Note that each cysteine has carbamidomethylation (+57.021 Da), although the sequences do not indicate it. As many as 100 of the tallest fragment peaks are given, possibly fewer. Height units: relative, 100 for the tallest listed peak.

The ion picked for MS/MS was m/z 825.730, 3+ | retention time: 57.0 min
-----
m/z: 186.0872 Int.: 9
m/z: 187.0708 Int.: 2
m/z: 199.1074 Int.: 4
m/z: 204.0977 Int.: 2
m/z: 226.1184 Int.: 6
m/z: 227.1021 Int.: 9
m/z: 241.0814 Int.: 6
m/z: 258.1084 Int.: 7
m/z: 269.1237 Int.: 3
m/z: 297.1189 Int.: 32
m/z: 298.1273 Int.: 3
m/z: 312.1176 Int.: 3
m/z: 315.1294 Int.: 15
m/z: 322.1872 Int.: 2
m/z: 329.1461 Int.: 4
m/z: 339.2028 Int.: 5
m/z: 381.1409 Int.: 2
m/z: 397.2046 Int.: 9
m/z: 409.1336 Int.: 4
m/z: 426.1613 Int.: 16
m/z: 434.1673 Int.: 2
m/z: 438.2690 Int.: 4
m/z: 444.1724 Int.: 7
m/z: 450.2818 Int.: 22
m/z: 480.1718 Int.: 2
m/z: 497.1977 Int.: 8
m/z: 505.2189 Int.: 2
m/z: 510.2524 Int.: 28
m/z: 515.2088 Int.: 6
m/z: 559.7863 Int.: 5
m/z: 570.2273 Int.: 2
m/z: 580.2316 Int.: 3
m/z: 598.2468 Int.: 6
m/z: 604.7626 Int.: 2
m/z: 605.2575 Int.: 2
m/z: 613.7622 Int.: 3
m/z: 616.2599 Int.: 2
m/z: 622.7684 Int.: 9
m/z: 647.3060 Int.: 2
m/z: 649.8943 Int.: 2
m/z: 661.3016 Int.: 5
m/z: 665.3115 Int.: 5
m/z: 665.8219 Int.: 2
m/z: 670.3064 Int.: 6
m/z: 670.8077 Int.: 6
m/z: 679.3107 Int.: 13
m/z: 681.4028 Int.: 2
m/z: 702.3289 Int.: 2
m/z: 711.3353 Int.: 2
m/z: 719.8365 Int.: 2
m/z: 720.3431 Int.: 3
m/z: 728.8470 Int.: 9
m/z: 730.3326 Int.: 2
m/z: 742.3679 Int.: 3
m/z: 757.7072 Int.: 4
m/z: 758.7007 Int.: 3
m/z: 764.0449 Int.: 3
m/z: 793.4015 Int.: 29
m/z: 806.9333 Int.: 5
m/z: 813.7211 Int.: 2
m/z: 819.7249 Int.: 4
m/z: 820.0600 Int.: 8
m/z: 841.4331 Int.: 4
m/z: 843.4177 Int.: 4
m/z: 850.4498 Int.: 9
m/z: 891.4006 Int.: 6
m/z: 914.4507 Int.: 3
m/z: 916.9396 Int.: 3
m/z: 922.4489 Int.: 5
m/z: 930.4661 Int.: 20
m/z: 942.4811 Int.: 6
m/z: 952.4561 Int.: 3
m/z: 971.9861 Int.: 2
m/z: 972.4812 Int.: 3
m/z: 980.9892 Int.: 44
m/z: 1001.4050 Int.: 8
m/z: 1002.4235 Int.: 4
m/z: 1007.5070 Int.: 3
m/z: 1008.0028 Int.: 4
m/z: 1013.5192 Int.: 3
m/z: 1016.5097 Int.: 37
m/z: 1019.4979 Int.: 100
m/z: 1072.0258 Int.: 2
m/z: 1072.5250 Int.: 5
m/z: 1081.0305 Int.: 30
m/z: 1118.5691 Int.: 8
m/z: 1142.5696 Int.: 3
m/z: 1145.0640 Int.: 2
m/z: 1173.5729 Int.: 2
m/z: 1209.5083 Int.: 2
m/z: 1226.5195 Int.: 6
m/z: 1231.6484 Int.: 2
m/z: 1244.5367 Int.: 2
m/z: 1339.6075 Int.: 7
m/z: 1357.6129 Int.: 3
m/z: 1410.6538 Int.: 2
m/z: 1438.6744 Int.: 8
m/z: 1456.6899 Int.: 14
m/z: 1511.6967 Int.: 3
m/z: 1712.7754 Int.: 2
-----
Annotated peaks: y3 = 450.2818, y6 = 793.4015, y6^2+ = 397.2046, y7 = 922.4489, y8 = 1019.4979, y8^2+ = 510.2524, y9 = 1118.5691, y9^2+ = 559.7863, y10 = 1231.6484, y13^2+ = 806.9333, y14^2+ = 850.4498, y15^2+ = 930.4661, y16^2+ = 980.9892, y17^2+ = 1016.5097, y18^2+ = 1081.0305, y19^2+ = 1145.0640, y20^2+ = 1173.5729, b2 = 187.0708, b3 = 315.1294, b4 = 444.1724, b5 = 515.2088, b6 = 616.2599, b11 = 1244.5367, b11^2+ = 622.7684, b12 = 1357.6129, b12^2+ = 679.3107, b13 = 1456.6899, b13^2+ = 728.8470, y16-H2O^2+ = 971.9861, y16-NH3^2+ = 972.4812, y17-H2O^2+ = 1007.5070, y17-NH3^2+ = 1008.0028, y18-H2O^2+ = 1072.0258, y18-NH3^2+ = 1072.5250, b3-H2O = 297.1189, b4-H2O = 426.1613, b5-H2O = 497.1977, b6-H2O = 598.2468, b9-H2O = 1001.4050, b11-H2O = 1226.5195, b11-H2O^2+ = 613.7622, b12-H2O = 1339.6075, b12-H2O^2+ = 670.3064, b13-H2O = 1438.6744, b13-H2O^2+ = 719.8365, precursor-H2O^3+ = 819.7249, precursor-NH3^3+ = 820.0600, internal-GQ = 186.0872, internal-PE-CO = 199.1074, internal-PQ = 226.1184, internal-PE = 227.1021, internal-QE = 258.1084, internal-QEA = 329.1461, internal-PQI = 339.2028, internal-PQIV = 438.2690, internal-TCSR = 505.2189, b12-H2O^2+ iso1 = 670.8077, b13-H2O^2+ iso1 = 720.3431
Proposed peptide: EGQEATCSRPQIVPEPMDFRK 0.99
Calculated monoisotopic mass: 2474.1682 Da
Backbone bonds with an ion: 14 of 20
Source protein: Nuclear autoantigen Sp-100 (SP100, P23497)
Species: Homo sapiens
Order not fixed by the main ion series: R9-Q11, P16-D18, F19-K21

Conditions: This sample is of Homo sapiens origin. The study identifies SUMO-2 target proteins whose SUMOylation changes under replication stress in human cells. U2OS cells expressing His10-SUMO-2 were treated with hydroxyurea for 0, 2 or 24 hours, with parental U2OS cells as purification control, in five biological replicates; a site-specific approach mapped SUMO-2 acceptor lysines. Sample conditions: strain: U2OS; treatment: untreated; time: 0 h; extract: His10-SUMO-2 conjugate purification (denaturing). Protein digestion was performed with trypsin. Fragmentation | HCD.